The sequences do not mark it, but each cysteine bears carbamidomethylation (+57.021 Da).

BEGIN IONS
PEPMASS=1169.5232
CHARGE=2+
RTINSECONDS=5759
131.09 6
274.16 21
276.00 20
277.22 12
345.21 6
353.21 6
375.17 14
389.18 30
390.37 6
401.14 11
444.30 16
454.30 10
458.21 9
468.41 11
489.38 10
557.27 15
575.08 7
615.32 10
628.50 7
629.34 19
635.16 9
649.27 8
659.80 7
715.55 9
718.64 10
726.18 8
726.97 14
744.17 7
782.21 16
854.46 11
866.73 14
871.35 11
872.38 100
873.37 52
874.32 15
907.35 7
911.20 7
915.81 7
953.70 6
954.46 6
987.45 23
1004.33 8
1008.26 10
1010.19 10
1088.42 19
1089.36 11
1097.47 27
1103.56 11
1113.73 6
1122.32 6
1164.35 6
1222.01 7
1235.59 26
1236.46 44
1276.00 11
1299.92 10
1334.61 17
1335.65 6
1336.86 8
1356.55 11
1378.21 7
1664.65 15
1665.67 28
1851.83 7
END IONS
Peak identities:
468.41,y4
615.32,y5 +F
872.38,y7 +PC
1088.42,y9 +TD
1235.59,y10 +F
1334.61,y11 +V
1664.65,y14 +SNE
274.16,b2 +IC
389.18,b3 +D
1004.33,b9
1103.56,b10 +V
854.46,y7-H2O
557.27,b5-H2O
987.45,y8 or b9-NH3
390.37,b3 13C
873.37,y7 13C
1089.36,y9 13C
1335.65,y11 13C
Proposed sequence: ICDVSVSNEVFTDPCFGTYK, almost certain, 99%
Mods: only the fixed ones
Formula: C102H152N24O35S2
Precursor error: +1.1 ppm
Bonds covered: 9 of 19
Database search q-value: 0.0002

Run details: The material is from Danio rerio. Experimental condition: material: extracellular vesicles. Proteolysis was carried out with trypsin. Acquisition details: instrument LTQ Orbitrap, fragmentation HCD. MS2 resolution: low (0.5 m/z tolerance).